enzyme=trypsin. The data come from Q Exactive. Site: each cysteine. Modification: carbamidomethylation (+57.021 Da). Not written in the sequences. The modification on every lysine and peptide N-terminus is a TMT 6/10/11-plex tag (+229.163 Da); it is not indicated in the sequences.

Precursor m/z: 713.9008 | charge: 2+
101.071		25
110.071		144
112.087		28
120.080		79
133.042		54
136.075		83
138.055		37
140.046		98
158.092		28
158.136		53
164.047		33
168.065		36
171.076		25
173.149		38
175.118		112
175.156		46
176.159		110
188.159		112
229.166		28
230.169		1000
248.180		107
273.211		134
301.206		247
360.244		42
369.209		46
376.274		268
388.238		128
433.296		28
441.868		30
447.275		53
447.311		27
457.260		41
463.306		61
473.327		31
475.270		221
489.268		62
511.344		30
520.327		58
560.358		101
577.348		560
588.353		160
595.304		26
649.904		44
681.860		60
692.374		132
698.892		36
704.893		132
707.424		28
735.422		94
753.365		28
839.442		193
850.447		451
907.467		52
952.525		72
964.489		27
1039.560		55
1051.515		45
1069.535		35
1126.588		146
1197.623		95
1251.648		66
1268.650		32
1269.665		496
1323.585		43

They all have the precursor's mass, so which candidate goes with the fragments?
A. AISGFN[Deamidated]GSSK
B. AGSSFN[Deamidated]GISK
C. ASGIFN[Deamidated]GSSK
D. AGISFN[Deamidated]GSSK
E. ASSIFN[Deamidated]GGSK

E, i.e. ASSIFN[Deamidated]GGSK. b and y ions matched to peaks: 6 for A, 6 for B, 8 for C, 6 for D and 18 for E.

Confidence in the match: almost certain, 99%
Interpreted peaks:
immonium F 120.080
whole tag 230.169
a1 273.211
b1 301.206
a2 360.244
y1 376.274
b2 388.238
a3 447.275
b3-H2O 457.260
y2 463.306
b3 475.270
y3 520.327
a4 560.358
y4 577.348
b4 588.353
y5 692.374
parent-H2O 2+ 704.893
a5 707.424
b5 735.422
y6 839.442
b6 850.447
b7 907.467
y7 952.525
b8 964.489
y8 1039.560
b9 1051.515
y9 1126.588